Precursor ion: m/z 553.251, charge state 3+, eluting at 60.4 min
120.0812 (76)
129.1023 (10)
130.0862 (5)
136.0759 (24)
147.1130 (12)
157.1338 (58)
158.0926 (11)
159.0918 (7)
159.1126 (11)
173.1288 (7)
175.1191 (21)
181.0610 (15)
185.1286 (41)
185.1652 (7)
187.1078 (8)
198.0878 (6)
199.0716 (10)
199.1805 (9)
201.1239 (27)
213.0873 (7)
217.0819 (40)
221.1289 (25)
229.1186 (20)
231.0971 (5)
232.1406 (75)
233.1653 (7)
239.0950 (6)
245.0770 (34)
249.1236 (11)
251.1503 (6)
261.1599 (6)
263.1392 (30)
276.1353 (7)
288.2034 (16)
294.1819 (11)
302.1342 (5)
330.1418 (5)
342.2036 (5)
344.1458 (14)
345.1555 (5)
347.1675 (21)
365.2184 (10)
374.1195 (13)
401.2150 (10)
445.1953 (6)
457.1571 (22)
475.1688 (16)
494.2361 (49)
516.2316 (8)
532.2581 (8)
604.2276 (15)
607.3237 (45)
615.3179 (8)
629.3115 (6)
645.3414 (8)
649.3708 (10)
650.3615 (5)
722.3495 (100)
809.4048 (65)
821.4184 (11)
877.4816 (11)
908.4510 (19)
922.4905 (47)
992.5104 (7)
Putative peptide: DEETFQSVDLFDGR (confidence 99%)
Modified residues: none | Elemental formula: C71H104N18O28 | Bond coverage: 11 of 13 | Measured neutral mass: 1656.731 Da | Order not shown by the fragments: D1-E2, F5-Q6
Annotation:
immonium F	120.0812
y1-NH3	158.0926
internal SV-CO	159.1126
y1	175.1191
internal SV	187.1078
internal DL-CO	201.1239
internal ET-H2O	213.0873
a2	217.0819
internal TF-CO	221.1289
internal DL	229.1186
internal ET	231.0971
y2	232.1406
internal LF-CO	233.1653
b2	245.0770
internal TF	249.1236
internal LF	261.1599
internal FQ	276.1353
internal SVD	302.1342
y3-NH3	330.1418
y3	347.1675
b3	374.1195
b4-H2O	457.1571
b4	475.1688
y4	494.2361
b5-H2O	604.2276
y5	607.3237
y6	722.3495
y7	821.4184
y8	908.4510

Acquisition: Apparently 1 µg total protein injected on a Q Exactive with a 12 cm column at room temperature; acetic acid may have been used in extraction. Digestion was done with trypsin. The peptide ions were fragmented by HCD.